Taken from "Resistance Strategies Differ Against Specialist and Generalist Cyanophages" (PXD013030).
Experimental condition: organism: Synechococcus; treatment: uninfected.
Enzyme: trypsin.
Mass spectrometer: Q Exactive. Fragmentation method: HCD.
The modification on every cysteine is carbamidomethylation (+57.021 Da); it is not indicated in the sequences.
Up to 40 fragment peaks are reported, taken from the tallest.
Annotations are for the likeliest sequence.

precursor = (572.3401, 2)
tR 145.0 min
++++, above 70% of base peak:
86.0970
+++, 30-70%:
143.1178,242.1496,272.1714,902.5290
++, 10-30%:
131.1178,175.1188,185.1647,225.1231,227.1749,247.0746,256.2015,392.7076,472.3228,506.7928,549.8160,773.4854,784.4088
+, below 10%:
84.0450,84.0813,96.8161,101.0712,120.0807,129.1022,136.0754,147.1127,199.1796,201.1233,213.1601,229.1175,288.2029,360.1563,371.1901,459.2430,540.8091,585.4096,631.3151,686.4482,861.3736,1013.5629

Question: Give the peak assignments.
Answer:
y1 +R 175.12
y2 +L 288.20
y4 +AL 472.32
y5 +L 585.41
y6 +T 686.45
y7 +S 773.49
y8 +E 902.53
b2 +LQ 242.15
b3 +E 371.19
y9-NH3 1013.56
y9-H2O^2 506.79
b2-NH3 225.12
internal-LL-CO 199.18
internal-LL 227.17
E-H2O immonium 84.05
L/I immonium 86.10
Q immonium 101.07

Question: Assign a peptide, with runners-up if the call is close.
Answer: LQESTLALLR [0.99]

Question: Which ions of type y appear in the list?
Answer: y1, y2, y4, y5, y6, y7 and y8.

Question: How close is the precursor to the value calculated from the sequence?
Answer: Referenced to the computed m/z of 572.3402, the error is -0.2 ppm.